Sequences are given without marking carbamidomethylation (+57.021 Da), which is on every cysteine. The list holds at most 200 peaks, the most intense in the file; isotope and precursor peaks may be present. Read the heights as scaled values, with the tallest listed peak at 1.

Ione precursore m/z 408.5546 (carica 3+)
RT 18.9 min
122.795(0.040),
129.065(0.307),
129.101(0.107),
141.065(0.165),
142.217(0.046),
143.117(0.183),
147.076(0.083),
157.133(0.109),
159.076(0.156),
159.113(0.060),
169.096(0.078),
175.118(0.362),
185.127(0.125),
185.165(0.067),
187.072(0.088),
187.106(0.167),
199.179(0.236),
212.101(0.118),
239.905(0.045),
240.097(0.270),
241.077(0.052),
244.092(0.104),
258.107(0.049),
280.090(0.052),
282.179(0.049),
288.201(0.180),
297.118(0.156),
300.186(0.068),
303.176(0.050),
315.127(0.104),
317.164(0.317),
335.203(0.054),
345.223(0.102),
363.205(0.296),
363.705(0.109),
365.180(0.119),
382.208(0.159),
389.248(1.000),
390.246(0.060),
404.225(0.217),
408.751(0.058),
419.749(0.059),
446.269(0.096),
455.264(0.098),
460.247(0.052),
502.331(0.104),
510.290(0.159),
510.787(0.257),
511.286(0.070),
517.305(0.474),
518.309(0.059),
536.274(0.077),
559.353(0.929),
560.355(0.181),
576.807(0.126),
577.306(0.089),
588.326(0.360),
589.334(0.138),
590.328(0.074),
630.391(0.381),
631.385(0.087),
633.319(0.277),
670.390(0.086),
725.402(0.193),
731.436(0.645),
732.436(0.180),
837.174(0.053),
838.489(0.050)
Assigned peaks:
ion	m/z
a2	159.076
y1	175.118
b2	187.072
y2	288.201
b3-H2O	297.118
b3	315.127
y3	345.223
y7++	363.205
y7++ M+1	363.705
y8++	419.749
y4	446.269
y9++	455.264
y10-H2O++	510.290
y10-NH3++	510.787
y10-NH3++ M+1	511.286
y5	517.305
y5 M+1	518.309
y11++	576.807
y11++ M+1	577.306
y7	725.402
y8	838.489
Peptide call: ADQALHAATGLR
Confidence: almost certain
Alternatives: none
Elemental formula: C51H86N18O17
Calculated mass: 1222.6418 Da
Mass error: +0.1 ppm
Share of listed intensity explained: 28%
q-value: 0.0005

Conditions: Digestion: trypsin. Precursors were fragmented using HCD; instrument: Orbitrap Exploris 480.